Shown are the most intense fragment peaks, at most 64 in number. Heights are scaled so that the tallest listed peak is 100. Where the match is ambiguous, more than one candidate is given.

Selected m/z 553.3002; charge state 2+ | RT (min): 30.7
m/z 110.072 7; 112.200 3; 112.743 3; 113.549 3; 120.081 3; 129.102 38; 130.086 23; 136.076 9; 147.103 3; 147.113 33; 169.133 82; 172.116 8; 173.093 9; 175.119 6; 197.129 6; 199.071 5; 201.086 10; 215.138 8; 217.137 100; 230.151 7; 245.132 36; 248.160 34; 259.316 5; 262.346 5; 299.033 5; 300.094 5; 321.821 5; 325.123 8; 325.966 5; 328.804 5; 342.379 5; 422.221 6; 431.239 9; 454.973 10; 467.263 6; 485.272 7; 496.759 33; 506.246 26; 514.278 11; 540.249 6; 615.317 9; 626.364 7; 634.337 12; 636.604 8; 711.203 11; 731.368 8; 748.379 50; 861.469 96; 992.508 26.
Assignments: 129.102 [y1-H2O]; 130.086 [y1-NH3]; 147.113 [y1]; 217.137 [a2]; 230.151 [y2-H2O]; 245.132 [b2]; 248.160 [y2]; 431.239 [y7^2+]; 485.272 [LNKE internal]; 496.759 [y8^2+]; 506.246 [y4]; 634.337 [y5]; 748.379 [y6]; 861.469 [y7]; 992.508 [y8]
Call: IMLNKEETK
Posterior probability: 99%
PTMs: none; Molecular formula: C47H84N12O16S; Intensity explained: 64%; From protein: CD40 ligand (CD40LG, P29965); Taxon: Homo sapiens; Neutral mass: 1104.586 Da; Order not fixed by the main ion series: none

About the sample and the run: Origin (species): Homo sapiens. Ion dissociation was performed by HCD.